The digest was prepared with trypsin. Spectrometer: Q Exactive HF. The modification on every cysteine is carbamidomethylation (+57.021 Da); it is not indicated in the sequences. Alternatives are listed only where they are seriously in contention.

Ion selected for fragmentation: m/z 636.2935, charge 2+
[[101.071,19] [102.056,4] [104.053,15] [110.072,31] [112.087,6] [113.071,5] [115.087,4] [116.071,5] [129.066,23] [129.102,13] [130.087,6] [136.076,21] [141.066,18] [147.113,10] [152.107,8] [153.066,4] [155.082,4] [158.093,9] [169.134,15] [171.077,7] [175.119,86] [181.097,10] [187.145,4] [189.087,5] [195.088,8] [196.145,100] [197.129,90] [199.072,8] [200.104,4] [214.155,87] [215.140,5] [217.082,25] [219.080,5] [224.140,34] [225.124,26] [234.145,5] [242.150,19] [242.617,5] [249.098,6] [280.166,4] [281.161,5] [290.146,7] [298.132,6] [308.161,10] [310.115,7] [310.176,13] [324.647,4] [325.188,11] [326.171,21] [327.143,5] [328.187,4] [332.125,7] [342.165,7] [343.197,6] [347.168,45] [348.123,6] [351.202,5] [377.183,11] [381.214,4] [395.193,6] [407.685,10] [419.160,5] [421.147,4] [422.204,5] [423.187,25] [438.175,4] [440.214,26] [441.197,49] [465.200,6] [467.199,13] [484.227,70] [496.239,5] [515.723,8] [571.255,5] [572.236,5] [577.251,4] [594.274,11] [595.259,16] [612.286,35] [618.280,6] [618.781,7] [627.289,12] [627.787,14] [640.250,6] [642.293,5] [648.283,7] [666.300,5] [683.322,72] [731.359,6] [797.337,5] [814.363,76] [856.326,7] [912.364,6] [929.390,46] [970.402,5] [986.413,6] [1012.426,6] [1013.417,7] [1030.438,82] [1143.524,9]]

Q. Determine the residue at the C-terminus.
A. The residue is arginine (R).

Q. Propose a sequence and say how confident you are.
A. QLTDMAQHGDR
Certainty: 0.99

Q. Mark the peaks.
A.
m/z 101.071: a1+
m/z 104.053: immonium M
m/z 110.072: immonium H
m/z 112.087: immonium R-NH3
m/z 158.093: y1-NH3+
m/z 175.119: y1+
m/z 187.145: int(LT-CO)
m/z 189.087: int(TD-CO)
m/z 195.088: int(HG)
m/z 197.129: int(LT-H2O)
m/z 199.072: int(TD-H2O)
m/z 200.104: int(AQ)
m/z 214.155: a2+
m/z 215.140: int(LT)
m/z 217.082: int(TD)
m/z 224.140: b2-H2O+
m/z 225.124: b2-NH3+
m/z 242.150: b2+
m/z 290.146: y2+
m/z 298.132: y5-NH3++
m/z 310.115: int(HGD)
m/z 325.188: b3-H2O+
m/z 326.171: b3-NH3+
m/z 342.165: y6++
m/z 343.197: b3+
m/z 347.168: y3+
m/z 348.123: int(TDM)
m/z 407.685: y7++
m/z 419.160: int(TDMA)
m/z 438.175: int(QHGD)
m/z 440.214: b4-H2O+
m/z 441.197: b4-NH3+
m/z 465.200: y8++
m/z 467.199: y4-NH3+
m/z 484.227: y4+
m/z 515.723: y9++
m/z 571.255: b5-H2O+
m/z 572.236: b5-NH3+
m/z 594.274: y5-H2O+
m/z 595.259: y5-NH3+
m/z 612.286: y5+
m/z 627.289: precursor-H2O++
m/z 627.787: precursor-NH3++
m/z 642.293: b6-H2O+
m/z 666.300: y6-NH3+
m/z 683.322: y6+
m/z 797.337: y7-NH3+
m/z 814.363: y7+
m/z 912.364: y8-NH3+
m/z 929.390: y8+
m/z 1012.426: y9-H2O+
m/z 1013.417: y9-NH3+
m/z 1030.438: y9+
m/z 1143.524: y10+

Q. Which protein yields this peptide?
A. Type II pantothenate kinase (coaW, Q99SC8), residues 139 to 149.

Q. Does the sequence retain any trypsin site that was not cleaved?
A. Missed sites: 0.

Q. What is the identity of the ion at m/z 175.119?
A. That peak, m/z 175.119, is y1+: the last residue (R), charge 1+.